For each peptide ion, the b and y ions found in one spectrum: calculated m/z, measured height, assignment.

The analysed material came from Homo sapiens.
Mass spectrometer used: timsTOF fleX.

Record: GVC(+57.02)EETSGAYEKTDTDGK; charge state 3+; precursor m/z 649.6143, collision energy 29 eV
317.128 = 400 b3
420.209 = 284 y4
446.170 = 352 b4
528.746 = 378 y9++
535.236 = 240 y5
575.213 = 153 b5
592.775 = 359 y11++
636.284 = 509 y6
636.291 = 232 y12++
676.261 = 314 b6
686.815 = 172 y13++
751.336 = 999 y14++
763.293 = 150 b7
764.378 = 97 y7
815.858 = 737 y15++
891.351 = 172 b9
893.421 = 157 y8
895.873 = 730 y16++
900.865 = 97 b17++
1056.484 = 292 y9
1184.543 = 127 y11
1271.575 = 79 y12
1372.623 = 333 y13

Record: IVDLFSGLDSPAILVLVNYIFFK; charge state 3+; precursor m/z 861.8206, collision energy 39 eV
294.181 = 310 y2
441.250 = 450 y3
441.271 = 549 b4
522.300 = 502 y8++
554.334 = 528 y4
571.834 = 787 y9++
588.339 = 502 b5
628.376 = 238 y10++
675.371 = 347 b6
684.918 = 606 y11++
717.397 = 579 y5
732.393 = 119 b7
812.479 = 264 y14++
831.440 = 274 y6
845.477 = 513 b8
930.508 = 999 y7
960.504 = 238 b9
998.561 = 575 y18++
1043.592 = 507 y8
1047.536 = 450 b10
1072.096 = 264 y19++
1142.661 = 243 y9
1215.626 = 347 b12
1255.745 = 523 y10
1328.710 = 233 b13
1368.829 = 300 y11
1439.866 = 72 y12
1441.794 = 326 b14

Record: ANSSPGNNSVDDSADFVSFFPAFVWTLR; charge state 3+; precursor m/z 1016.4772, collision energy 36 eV
389.251 = 310 y3
495.282 = 300 y8++
568.816 = 999 y9++
575.330 = 469 y4
742.311 = 416 b8
821.467 = 318 y6
829.344 = 451 b9
928.412 = 265 b10
989.557 = 557 y8
1136.625 = 150 y9
1158.466 = 460 b12
1283.693 = 521 y10
1344.640 = 495 y24++
1370.726 = 407 y11
1578.630 = 221 b16
1677.699 = 477 b17

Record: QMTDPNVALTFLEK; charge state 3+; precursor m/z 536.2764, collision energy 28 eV
276.155 = 516 y2
375.723 = 744 y6++
389.239 = 603 y3
476.181 = 510 b4
536.308 = 261 y4
573.234 = 463 b5
623.838 = 999 y11++
637.356 = 610 y5
687.277 = 791 b6
750.440 = 664 y6
786.345 = 389 b7
821.477 = 570 y7
857.382 = 483 b8
920.545 = 342 y8